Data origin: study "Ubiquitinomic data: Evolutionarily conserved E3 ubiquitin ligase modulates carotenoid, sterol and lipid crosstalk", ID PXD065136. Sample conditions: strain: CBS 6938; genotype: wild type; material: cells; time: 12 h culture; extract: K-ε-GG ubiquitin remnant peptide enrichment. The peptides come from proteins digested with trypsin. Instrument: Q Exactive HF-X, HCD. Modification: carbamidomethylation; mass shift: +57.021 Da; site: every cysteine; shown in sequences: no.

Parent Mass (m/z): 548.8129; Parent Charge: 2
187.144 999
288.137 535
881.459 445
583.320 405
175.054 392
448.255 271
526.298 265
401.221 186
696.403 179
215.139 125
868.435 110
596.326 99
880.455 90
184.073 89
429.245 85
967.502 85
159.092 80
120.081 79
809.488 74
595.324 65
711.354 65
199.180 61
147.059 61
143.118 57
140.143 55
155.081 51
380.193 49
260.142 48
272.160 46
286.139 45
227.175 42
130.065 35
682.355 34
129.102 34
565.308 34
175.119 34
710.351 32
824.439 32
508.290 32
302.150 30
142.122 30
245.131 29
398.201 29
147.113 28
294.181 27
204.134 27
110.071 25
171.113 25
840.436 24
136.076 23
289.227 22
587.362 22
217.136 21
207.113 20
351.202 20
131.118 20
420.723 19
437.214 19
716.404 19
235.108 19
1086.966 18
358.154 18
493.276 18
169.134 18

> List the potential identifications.
(+43.01)-MILIGPPGAGK (confidence 90%)

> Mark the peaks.
129.102 -> y(1)-H2O, 147.059 -> a(1), 147.113 -> y(1), 175.054 -> b(1), 204.134 -> y(2), 260.142 -> a(2), 288.137 -> b(2), 380.193 -> PPGAG internal, 401.221 -> b(3), 429.245 -> y(5), 526.298 -> y(6), 583.320 -> y(7), 696.403 -> y(8), 809.488 -> y(9)

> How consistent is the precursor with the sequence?
Referenced to the computed m/z of 548.8128, the error is +0.2 ppm.

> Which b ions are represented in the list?
b1, b2 and b3.

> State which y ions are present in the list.
y1, y2, y5, y6, y7, y8 and y9.